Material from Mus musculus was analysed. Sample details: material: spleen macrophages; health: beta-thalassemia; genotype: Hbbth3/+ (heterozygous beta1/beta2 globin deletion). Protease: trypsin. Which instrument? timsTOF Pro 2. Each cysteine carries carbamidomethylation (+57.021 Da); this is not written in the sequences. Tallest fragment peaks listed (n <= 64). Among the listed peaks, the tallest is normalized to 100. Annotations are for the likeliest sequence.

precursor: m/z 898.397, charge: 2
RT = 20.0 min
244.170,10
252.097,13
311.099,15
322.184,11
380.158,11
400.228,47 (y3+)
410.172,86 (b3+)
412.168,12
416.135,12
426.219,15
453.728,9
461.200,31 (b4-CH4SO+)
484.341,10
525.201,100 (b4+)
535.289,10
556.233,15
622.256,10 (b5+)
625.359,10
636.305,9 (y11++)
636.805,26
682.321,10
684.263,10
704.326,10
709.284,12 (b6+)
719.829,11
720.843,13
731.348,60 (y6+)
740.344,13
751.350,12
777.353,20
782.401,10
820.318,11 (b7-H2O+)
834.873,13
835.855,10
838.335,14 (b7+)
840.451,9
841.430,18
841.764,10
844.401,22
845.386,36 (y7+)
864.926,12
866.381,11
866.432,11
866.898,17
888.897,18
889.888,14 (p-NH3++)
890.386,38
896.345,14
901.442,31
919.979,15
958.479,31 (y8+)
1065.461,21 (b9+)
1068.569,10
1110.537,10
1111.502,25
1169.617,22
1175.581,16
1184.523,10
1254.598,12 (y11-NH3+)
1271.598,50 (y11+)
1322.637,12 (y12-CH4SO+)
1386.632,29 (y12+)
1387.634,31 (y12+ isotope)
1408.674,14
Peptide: M[+15.9949]YVDPSEINPSM[+15.9949]PQR - 99%
PTMs: oxidation on M1 and oxidation on M12 | Elemental formula: C75H118N20O27S2 | Calculated mass: 1794.7917 Da | Explained intensity: 49% | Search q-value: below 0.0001 | Neutral mass: 1794.779 Da